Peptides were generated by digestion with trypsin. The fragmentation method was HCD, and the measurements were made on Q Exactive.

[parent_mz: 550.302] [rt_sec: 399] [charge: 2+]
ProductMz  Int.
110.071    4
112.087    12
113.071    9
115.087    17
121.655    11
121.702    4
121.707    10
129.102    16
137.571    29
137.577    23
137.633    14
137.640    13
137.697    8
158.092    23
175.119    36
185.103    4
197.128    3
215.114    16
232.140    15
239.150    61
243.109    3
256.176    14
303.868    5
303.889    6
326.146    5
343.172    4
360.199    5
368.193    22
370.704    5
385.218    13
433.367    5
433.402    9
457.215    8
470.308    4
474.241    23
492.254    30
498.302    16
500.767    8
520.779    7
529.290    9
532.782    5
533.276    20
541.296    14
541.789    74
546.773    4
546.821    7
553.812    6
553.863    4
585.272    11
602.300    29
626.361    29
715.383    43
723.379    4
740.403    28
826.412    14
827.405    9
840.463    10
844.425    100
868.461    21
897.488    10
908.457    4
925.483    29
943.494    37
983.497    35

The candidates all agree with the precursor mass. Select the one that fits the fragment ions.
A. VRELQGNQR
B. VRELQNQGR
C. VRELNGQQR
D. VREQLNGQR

B fits best. Matching the b and y ions to the spectrum gives 11 for A, 16 for B, 9 for C and 12 for D.

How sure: firm, 99%
What each peak is:
- y1, 175.12
- y2, 232.14
- y3, 360.20
- y4, 474.24
- y5, 602.30
- y6, 715.38
- y7, 844.43
- y8(2+), 500.77
- b2, 256.18
- b3, 385.22
- b4, 498.30
- b5, 626.36
- b6, 740.40
- b6(2+), 370.70
- b7, 868.46
- b8, 925.48
- y1-NH3, 158.09
- y2-NH3, 215.11
- y3-NH3, 343.17
- y4-NH3, 457.22
- y5-NH3, 585.27
- y7-H2O, 826.41
- y7-NH3, 827.41
- y8-NH3, 983.50
- y8-NH3(2+), 492.25
- b2-NH3, 239.15
- b3-NH3, 368.19
- b6-NH3, 723.38
- b8-NH3, 908.46
- a4, 470.31
- a7, 840.46
- a8, 897.49
- p-H2O(2+), 541.30
- p-NH3(2+), 541.79
- int QN, 243.11
- imm R-NH3, 112.09